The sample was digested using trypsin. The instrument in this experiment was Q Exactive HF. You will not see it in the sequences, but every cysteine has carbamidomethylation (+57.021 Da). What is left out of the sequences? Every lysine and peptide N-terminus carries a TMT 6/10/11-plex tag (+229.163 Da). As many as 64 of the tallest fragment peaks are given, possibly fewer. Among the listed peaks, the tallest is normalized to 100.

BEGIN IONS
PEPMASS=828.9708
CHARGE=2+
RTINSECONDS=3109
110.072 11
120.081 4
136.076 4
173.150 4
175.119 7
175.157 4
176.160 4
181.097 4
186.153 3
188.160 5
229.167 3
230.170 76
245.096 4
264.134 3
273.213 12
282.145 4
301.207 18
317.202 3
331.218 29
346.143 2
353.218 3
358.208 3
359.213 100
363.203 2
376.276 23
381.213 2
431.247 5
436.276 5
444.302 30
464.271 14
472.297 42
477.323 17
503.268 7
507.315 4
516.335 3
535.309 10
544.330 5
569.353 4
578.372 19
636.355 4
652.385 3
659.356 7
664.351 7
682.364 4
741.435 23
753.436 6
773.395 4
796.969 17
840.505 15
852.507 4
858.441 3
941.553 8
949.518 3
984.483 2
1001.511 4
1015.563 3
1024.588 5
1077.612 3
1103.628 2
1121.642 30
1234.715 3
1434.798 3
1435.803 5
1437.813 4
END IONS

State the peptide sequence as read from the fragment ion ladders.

Since the precursor at m/z 828.9708 has charge 2+, its neutral mass is 1655.927 Da.

y ladder (C-terminus first), start = water + proton (19.018):
y1 376.276: +357.258 = K(+229.16)
y2 477.323: +101.047 = T
y3 578.372: +101.049 = T
y4 741.435: +163.063 = Y
y5 840.505: +99.070 = V
y6 941.553: +101.048 = T
From the end of the y ladder to the whole peptide (MH+): 715.38 = an unassigned stretch

From the N-terminus, the b series, with one proton (1.007) as its origin:
b1 359.213: +358.206 = E with the terminal +229.16
b2 472.297: +113.084 = L/I
b3 569.353: +97.056 = P

The complement of y 941.553 lies 147.04 from b 569.353: M(+15.99)

The spectrum matches EIPM(ox)TVYTTK, whose calculated mass is 1655.921 Da. Caveat: nothing in these steps tells L from I.

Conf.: almost certain
Fragment ions:
136.076: Imm-Y
230.170: cleaved tag
245.096: internal-PM(ox)
331.218: a1
346.143: internal-PM(ox)T
359.213: b1
376.276: y1
444.302: a2
472.297: b2
477.323: y2
569.353: b3
578.372: y3
652.385: b4-CH4SO
741.435: y4
753.436: b5-CH4SO
796.969: prec-CH4SO^2
840.505: y5
852.507: b6-CH4SO
941.553: y6
1015.563: b7-CH4SO
1024.588: y7-CH4SO
1121.642: y8-CH4SO